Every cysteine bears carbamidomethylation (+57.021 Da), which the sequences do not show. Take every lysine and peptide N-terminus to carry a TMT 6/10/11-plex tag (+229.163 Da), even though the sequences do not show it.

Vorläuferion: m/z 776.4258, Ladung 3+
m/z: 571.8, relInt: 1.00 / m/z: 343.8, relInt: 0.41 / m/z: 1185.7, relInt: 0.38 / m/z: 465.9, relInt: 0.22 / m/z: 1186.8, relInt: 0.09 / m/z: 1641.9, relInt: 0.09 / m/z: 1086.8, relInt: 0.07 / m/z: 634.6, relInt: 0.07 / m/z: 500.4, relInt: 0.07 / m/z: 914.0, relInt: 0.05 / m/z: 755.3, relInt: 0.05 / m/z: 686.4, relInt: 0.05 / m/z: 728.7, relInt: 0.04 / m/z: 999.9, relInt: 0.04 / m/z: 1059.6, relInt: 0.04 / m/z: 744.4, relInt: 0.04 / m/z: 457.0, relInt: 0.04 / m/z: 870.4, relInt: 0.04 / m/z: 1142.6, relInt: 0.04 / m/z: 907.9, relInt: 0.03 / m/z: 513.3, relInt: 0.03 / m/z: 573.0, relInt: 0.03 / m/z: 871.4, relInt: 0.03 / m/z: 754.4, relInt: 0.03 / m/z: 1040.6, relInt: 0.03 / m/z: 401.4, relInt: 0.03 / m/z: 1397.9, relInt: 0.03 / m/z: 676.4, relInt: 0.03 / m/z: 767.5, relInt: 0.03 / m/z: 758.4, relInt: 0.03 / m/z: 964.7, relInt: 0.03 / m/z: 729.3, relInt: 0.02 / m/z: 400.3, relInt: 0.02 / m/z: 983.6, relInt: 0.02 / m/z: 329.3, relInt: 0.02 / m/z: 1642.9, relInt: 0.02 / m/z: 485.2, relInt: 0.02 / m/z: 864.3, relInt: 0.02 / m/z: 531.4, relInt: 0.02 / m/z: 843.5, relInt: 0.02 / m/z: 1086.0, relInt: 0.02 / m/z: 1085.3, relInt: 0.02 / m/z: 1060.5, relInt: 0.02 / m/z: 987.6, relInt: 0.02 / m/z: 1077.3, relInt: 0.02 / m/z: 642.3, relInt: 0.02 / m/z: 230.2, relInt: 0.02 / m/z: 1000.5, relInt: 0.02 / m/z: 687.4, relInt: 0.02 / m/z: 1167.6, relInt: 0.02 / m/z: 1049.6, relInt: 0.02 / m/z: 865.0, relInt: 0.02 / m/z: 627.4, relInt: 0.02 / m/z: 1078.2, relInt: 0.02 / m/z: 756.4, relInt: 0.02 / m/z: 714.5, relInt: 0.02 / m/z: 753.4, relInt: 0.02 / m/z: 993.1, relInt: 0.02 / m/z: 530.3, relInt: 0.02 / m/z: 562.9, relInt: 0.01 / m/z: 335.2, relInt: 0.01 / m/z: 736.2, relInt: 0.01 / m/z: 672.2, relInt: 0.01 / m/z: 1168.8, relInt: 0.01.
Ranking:
1. VAINSGVLSDPDEDGPKR (99%)
Elemental formula: C94[13C]8H169N25[15N]2O34; Calculated monoisotopic mass: 2326.2534 Da; Matched intensity: 70%; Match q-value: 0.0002; Protein match: F-box domain-containing protein (PAPYR_8922, A0ABQ8U9N6); Location: 825-842; Species: Paratrimastix pyriformis
Matched peaks: y8²⁺ = 571.8, y4²⁺ = 343.8, b10 = 1185.7, y6²⁺ = 465.9, b10+i = 1186.8, b14 = 1641.9, y4 = 686.4, y17²⁺ = 999.9, b7 = 870.4, y8 = 1142.6, y15²⁺ = 907.9, b3 = 513.3, b6-NH3 = 754.4, y5²⁺ = 401.4, b12 = 1397.9, y16²⁺ = 964.7, y11²⁺ = 729.3, b2 = 400.3, b8 = 983.6, b1 = 329.3, b14+i = 1642.9, y4+i = 687.4

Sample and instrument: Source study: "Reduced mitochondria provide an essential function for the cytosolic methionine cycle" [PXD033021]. The sample comes from Paratrimastix pyriformis. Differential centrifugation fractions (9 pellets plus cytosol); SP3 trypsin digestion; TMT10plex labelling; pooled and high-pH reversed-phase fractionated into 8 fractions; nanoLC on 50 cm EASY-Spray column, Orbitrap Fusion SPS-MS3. Recorded for this sample: material: cells; tmt channels: differential centrifugation subcellular fractions (LOPIT). Enzyme used for proteolysis: trypsin. Spectra were acquired by CID fragmentation; the instrument was Orbitrap Fusion. Fragment tolerance: 0.5 m/z.